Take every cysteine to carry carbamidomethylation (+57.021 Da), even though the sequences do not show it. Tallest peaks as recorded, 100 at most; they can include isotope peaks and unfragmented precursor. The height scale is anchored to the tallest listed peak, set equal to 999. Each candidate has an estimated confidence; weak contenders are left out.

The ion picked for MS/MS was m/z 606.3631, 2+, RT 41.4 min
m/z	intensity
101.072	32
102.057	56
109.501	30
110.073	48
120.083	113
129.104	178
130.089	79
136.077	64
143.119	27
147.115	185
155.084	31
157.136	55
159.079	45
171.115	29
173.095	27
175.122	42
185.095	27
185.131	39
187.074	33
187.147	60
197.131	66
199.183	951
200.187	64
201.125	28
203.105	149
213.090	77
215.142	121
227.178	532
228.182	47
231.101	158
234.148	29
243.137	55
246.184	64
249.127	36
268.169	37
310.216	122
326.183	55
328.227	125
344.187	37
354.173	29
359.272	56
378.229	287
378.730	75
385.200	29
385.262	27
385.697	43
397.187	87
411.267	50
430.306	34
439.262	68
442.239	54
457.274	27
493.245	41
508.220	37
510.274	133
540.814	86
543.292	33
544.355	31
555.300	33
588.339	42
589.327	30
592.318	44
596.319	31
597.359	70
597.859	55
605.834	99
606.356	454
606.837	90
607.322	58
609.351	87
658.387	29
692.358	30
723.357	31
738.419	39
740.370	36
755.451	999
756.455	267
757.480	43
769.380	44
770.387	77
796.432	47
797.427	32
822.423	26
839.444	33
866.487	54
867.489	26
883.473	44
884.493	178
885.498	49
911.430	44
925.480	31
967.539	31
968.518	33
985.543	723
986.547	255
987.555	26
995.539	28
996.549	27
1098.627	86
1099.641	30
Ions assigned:
102.057,imm E
129.104,y1-H2O
130.089,y1-NH3
147.115,y1
157.136,int AL-CO
185.131,int AL
187.147,int LT-CO
197.131,int LT-H2O
199.183,a2
200.187,a2 isotope
203.105,int TE-CO
213.090,int TE-H2O
215.142,int LT
227.178,b2
228.182,b2 isotope
231.101,int TE
246.184,y2
310.216,b3-H2O
328.227,b3
344.187,int LTE
359.272,y3
378.229,y7²⁺
378.730,y7²⁺ isotope
397.187,int PNNA
430.306,y4
439.262,b4-H2O
457.274,b4
510.274,int PNNAL
540.814,y10-H2O²⁺
544.355,y5
597.359,prec-H2O²⁺
597.859,prec-H2O²⁺ isotope
738.419,y7-NH3
755.451,y7
756.455,y7 isotope
866.487,y8-H2O
867.489,y8-H2O isotope
884.493,y8
885.498,y8 isotope
967.539,y9-H2O
968.518,y9-NH3
985.543,y9
986.547,y9 isotope
987.555,y9 2nd isotope
1098.627,y10
1099.641,y10 isotope
Candidate: ILTEPNNALVK (prob. 99%)
Modifications: none | Intensity explained: 72% | Backbone bonds with an ion: 9 of 10 | Observed mass: 1210.712 Da | Order not shown by the fragments: P5-N6

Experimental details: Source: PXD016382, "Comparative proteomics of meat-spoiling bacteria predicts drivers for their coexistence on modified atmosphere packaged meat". The sample: material: bacterial cells; medium: meat simulation medium; time: exponential growth phase. Digestion was done with trypsin. Instrument and fragmentation method: Q Exactive HF-X, HCD.